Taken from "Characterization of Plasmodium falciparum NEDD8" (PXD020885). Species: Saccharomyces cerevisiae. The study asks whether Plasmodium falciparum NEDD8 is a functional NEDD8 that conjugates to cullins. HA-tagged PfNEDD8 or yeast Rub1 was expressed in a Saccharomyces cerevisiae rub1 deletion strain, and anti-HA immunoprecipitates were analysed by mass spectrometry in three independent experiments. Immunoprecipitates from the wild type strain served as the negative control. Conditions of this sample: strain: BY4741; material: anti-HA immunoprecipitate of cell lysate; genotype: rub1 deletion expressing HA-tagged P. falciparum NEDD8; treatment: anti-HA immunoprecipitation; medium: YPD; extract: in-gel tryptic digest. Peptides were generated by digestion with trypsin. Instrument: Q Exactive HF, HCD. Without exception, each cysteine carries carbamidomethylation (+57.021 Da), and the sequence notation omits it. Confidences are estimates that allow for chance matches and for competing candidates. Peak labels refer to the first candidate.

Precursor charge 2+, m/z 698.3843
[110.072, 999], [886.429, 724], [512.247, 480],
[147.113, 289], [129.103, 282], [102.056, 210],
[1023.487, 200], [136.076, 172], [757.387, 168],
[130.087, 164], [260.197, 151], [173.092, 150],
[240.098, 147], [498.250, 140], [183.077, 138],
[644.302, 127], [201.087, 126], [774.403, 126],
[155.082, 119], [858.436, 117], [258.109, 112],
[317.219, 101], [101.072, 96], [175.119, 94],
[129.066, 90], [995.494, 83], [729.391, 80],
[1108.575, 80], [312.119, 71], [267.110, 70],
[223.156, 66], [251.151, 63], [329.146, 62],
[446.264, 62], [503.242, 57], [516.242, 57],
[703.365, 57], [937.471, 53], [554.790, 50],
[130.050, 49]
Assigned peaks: 147.113 [y1], 260.197 [y2], 516.242 [b4], 644.302 [b5], 757.387 [b6], 886.429 [b7], 1023.487 [b8], 512.247 [b8 2+], 129.103 [y1-H2O], 130.087 [y1-NH3], 503.242 [b8-H2O 2+], 102.056 [a1], 729.391 [a6], 858.436 [a7], 995.494 [a8], 223.156 [int. HI-CO], 240.098 [int. EQ-H2O], 251.151 [int. HI], 258.109 [int. EQ], 267.110 [int. EH], 101.072 [immonium Q], 110.072 [immonium H]
Rank 1: ERTEQIEHILK
ID confidence: 98%
PTMs: none
Error: +1.6 ppm
Matched intensity: 73%
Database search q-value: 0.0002
Source protein: Acetyl-CoA carboxylase (ACC1, Q00955)
Measured neutral mass: 1394.754 Da
Residues the ladder does not order: E1-E4